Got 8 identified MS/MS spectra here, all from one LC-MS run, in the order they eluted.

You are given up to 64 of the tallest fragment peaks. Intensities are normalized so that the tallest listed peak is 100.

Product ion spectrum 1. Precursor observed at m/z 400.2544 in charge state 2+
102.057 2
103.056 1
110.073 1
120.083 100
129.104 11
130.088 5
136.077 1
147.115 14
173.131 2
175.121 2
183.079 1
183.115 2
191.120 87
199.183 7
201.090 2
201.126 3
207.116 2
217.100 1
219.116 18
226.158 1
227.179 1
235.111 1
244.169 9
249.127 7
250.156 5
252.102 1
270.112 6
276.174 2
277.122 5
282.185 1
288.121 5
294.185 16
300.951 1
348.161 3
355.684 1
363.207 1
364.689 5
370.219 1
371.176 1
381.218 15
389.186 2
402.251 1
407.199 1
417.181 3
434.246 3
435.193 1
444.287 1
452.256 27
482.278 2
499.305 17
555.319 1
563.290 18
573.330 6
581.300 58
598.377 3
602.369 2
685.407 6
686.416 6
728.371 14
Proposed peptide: IIESLPK [90%]
Precursor error: +11.4 ppm
What each peak is: 147.115 is y1, 129.104 is y1-H2O, 244.169 is y2, 199.183 is a2, 686.416 is y6, 573.330 is y5, 130.088 is y1-NH3, 102.057 is immonium E, 226.158 is y2-H2O, 227.179 is b2, 444.287 is y4, 555.319 is y5-H2O
Probably co-isolated: AFEASFK (2+), giving 219.116 is b2, 294.185 is y2, 348.161 is b3, 381.218 is y3, 452.256 is y4, 581.300 is y5, 728.371 is y6

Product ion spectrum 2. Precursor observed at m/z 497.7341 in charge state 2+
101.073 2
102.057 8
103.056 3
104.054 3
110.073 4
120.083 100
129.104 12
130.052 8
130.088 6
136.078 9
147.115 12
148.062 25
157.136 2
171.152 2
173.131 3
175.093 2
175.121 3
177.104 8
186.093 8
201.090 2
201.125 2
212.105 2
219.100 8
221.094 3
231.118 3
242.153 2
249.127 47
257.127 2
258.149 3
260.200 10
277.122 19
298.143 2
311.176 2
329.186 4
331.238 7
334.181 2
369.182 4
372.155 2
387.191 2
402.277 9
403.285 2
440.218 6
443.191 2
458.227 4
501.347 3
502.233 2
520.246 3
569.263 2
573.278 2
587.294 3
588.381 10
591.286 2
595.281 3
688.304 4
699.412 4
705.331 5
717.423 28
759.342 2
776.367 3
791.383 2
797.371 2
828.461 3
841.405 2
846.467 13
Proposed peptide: YGLADANAAE [99%]
Precursor error: +13.4 ppm; Species: Carnobacterium divergens
What each peak is: 148.062 is y1, 136.078 is immonium Y, 219.100 is y2, 102.057 is immonium E, 130.052 is y1-H2O, 705.331 is b7, 688.304 is b7-NH3, 520.246 is b5, 221.094 is b2, 776.367 is b8, 334.181 is b3, 591.286 is b6, 759.342 is b8-NH3, 573.278 is b6-H2O, 502.233 is b5-H2O, 201.090 is y2-H2O
Probably co-isolated: FEESVAAIK (2+), giving 147.115 is y1, 260.200 is y2, 277.122 is b2, 331.238 is y3, 402.277 is y4, 501.347 is y5, 588.381 is y6, 717.423 is y7, 846.467 is y8

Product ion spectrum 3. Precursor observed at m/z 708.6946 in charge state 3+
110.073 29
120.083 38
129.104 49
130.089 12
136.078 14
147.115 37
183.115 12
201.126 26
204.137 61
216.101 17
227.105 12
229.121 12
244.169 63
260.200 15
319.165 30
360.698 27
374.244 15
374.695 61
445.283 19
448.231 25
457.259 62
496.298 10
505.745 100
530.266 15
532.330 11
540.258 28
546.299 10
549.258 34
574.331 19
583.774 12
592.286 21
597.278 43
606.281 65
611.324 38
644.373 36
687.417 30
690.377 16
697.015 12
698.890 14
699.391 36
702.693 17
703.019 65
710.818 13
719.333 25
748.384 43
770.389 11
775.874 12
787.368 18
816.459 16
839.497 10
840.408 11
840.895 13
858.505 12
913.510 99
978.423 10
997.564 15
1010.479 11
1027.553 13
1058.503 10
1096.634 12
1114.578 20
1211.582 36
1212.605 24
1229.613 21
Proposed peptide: RPIEDHFDSNPELEANLK [99%]
Precursor error: +15.8 ppm; Species: Carnobacterium divergens
What each peak is: 505.745 is b8^2, 913.510 is y8, 703.019 is precursor-NH3^3, 606.281 is b10^2, 457.259 is y8^2, 374.695 is b6^2, 129.104 is y1-H2O, 748.384 is b6, 597.278 is b10-H2O^2, 611.324 is b5, 120.083 is immonium F, 147.115 is y1, 549.258 is b9^2, 687.417 is y6, 110.073 is immonium H, 540.258 is b9-H2O^2, 719.333 is b12^2, 448.231 is b7^2, 1229.613 is y11, 1114.578 is y10, 445.283 is y4, 574.331 is y5, 702.693 is precursor-H2O^3, 816.459 is y7, 374.244 is y3, 260.200 is y2, 710.818 is b12-NH3^2, 1027.553 is y9, 130.089 is y1-NH3, 227.105 is internal PE, 775.874 is b13^2, 1010.479 is b8, 496.298 is b4

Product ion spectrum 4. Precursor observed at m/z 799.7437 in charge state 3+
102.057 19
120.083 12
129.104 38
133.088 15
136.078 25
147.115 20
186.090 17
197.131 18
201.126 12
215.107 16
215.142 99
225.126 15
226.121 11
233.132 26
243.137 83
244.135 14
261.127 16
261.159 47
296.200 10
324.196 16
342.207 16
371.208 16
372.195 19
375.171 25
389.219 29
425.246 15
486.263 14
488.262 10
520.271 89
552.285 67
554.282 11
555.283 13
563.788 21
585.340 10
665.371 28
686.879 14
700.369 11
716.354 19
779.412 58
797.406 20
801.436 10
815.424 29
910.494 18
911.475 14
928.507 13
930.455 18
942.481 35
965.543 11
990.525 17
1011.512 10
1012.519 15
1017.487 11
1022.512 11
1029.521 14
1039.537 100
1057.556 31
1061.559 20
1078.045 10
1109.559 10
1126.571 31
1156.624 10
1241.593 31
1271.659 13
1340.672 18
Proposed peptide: ELVTEKDLEVDSPYNLYQNK [99%]
Precursor error: +14.4 ppm; Species: Carnobacterium divergens
What each peak is: 1039.537 is y8, 215.142 is a2, 520.271 is y8^2, 243.137 is b2, 552.285 is y4, 779.412 is y6, 261.159 is y2, 129.104 is y1-H2O, 942.481 is y7, 1057.556 is b9, 1241.593 is y10, 1126.571 is y9, 815.424 is b7, 389.219 is y3, 665.371 is y5, 233.132 is internal PY-CO, 136.078 is immonium Y, 375.171 is internal PYN, 563.788 is y9^2, 147.115 is y1, 102.057 is a1, 372.195 is y3-NH3, 1340.672 is y11, 910.494 is b8-H2O, 261.127 is internal PY, 342.207 is b3, 215.107 is internal VD, 324.196 is b3-H2O, 371.208 is y3-H2O, 225.126 is b2-H2O, 425.246 is b4-H2O, 244.135 is y2-NH3, 486.263 is internal EKDL, 928.507 is b8, 1271.659 is b11, 201.126 is internal VT, 1022.512 is y8-NH3, 1156.624 is b10, 1078.045 is y18^2

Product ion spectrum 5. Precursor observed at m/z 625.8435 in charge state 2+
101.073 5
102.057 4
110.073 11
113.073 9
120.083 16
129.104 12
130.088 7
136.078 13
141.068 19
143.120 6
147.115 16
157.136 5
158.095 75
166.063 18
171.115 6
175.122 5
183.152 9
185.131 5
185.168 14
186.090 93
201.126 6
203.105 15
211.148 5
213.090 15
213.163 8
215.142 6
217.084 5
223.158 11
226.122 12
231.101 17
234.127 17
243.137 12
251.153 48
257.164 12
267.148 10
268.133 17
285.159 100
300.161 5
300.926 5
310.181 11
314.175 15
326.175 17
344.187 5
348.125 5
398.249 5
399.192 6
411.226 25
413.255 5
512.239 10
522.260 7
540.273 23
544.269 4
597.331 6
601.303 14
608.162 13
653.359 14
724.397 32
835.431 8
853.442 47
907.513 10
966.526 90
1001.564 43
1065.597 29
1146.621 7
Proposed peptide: NAVLEAIETYK [99%]
Precursor error: +13.6 ppm; Species: Carnobacterium divergens
What each peak is: 285.159 is b3, 186.090 is b2, 966.526 is y8, 158.095 is a2, 853.442 is y7, 724.397 is y6, 1065.597 is y9, 411.226 is y3, 540.273 is y4, 268.133 is b3-NH3, 231.101 is internal ET, 326.175 is internal IET-H2O, 147.115 is y1, 203.105 is internal ET-CO, 213.090 is internal ET-H2O, 314.175 is internal LEA, 653.359 is y5, 185.168 is internal VL-CO, 136.078 is immonium Y, 243.137 is internal LE, 257.164 is a3, 129.104 is y1-H2O, 310.181 is y2, 267.148 is b3-H2O, 835.431 is y7-H2O, 213.163 is internal VL, 522.260 is y4-H2O, 130.088 is y1-NH3, 143.120 is internal AV-CO, 171.115 is internal AV, 215.142 is internal LE-CO, 157.136 is internal AI-CO, 344.187 is internal IET, 398.249 is b4, 185.131 is internal AI, 102.057 is immonium E

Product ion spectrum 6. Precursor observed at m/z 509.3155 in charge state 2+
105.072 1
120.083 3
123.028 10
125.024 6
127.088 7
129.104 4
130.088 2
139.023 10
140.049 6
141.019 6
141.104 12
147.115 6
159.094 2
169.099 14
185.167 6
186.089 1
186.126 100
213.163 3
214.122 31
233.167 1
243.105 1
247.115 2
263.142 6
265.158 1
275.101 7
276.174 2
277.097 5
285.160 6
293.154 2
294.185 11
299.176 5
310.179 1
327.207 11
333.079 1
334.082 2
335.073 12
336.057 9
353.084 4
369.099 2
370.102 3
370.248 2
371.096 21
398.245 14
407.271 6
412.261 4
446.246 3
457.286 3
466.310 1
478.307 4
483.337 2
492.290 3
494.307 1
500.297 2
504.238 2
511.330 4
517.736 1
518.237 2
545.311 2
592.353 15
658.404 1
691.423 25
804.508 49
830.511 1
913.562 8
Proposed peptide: NVLVNALFK [99%]
Precursor error: +14.3 ppm; Species: Carnobacterium divergens
What each peak is: 186.126 is a2, 804.508 is y7, 214.122 is b2, 691.423 is y6, 592.353 is y5, 398.245 is internal LVNA, 294.185 is y2, 327.207 is b3, 147.115 is y1, 285.160 is internal VNA, 185.167 is internal VL-CO, 407.271 is y3, 299.176 is internal NAL, 478.307 is y4, 129.104 is y1-H2O, 213.163 is internal VL, 120.083 is immonium F, 446.246 is internal NALF, 130.088 is y1-NH3, 276.174 is y2-H2O, 186.089 is internal NA, 310.179 is b3-NH3

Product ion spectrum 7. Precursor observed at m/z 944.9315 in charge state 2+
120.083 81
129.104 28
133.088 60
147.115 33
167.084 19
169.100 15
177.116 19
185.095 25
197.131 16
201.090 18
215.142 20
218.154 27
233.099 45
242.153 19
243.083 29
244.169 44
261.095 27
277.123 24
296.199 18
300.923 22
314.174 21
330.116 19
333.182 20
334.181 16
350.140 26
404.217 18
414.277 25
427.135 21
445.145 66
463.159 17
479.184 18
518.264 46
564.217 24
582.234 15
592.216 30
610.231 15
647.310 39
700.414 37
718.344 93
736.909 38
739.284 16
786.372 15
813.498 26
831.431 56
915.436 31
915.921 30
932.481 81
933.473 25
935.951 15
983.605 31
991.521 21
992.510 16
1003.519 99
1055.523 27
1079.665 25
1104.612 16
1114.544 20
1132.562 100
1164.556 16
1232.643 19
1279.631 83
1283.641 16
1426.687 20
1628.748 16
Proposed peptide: EMSDFFEATLAENADAK [99%]
Precursor error: +15.2 ppm; Species: Carnobacterium divergens
What each peak is: 1132.562 is y11, 1003.519 is y10, 718.344 is y7, 1279.631 is y12, 932.481 is y9, 120.083 is immonium F, 445.145 is b4-H2O, 831.431 is y8, 518.264 is y5, 233.099 is a2, 647.310 is y6, 147.115 is y1, 592.216 is b5-H2O, 243.083 is b2-H2O, 129.104 is y1-H2O, 218.154 is y2, 261.095 is b2, 350.140 is internal SDF, 277.123 is internal FE, 314.174 is internal LAE, 1114.544 is y11-H2O, 215.142 is internal TL, 1426.687 is y13, 333.182 is y3, 330.116 is b3-H2O, 404.217 is y4, 201.090 is internal EA, 463.159 is b4, 739.284 is b6-H2O, 197.131 is internal TL-H2O, 1628.748 is y15, 582.234 is a5, 610.231 is b5

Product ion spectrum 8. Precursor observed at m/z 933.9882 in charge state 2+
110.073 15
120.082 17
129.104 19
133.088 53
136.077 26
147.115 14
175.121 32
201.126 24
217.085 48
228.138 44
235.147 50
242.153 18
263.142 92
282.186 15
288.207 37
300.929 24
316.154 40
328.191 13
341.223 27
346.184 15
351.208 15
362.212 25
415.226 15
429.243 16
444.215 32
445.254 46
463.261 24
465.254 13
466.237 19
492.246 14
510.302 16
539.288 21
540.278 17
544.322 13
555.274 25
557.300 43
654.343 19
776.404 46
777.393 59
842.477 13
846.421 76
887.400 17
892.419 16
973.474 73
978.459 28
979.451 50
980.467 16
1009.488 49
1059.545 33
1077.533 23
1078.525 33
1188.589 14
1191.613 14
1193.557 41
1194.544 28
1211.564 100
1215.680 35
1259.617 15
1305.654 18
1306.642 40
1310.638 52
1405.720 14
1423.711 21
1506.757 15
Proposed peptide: VYVTVDLVSDPVDNGFK [99%]
Precursor error: +11.1 ppm
What each peak is: 263.142 is b2, 235.147 is a2, 445.254 is b4-H2O, 776.404 is y7, 316.154 is internal TVD, 978.459 is y9, 136.077 is immonium Y, 362.212 is b3, 463.261 is b4, 1077.533 is y10, 129.104 is y1-H2O, 1305.654 is y12, 120.082 is immonium F, 429.243 is internal TVDL, 415.226 is internal VTVD, 351.208 is y3, 147.115 is y1, 328.191 is internal VDL, 544.322 is b5-H2O, 465.254 is y4

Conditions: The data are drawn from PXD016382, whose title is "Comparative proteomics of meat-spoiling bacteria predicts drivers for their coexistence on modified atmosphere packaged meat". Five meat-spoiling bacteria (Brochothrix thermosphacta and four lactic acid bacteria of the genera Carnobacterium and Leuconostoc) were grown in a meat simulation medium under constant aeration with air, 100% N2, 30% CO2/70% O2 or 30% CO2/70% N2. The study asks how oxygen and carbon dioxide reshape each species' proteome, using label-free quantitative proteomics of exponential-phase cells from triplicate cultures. The sample: material: bacterial cells; medium: meat simulation medium; time: exponential growth phase. The protease here was trypsin. The peptide ions were fragmented by HCD; the mass spectrometer was Q Exactive HF-X.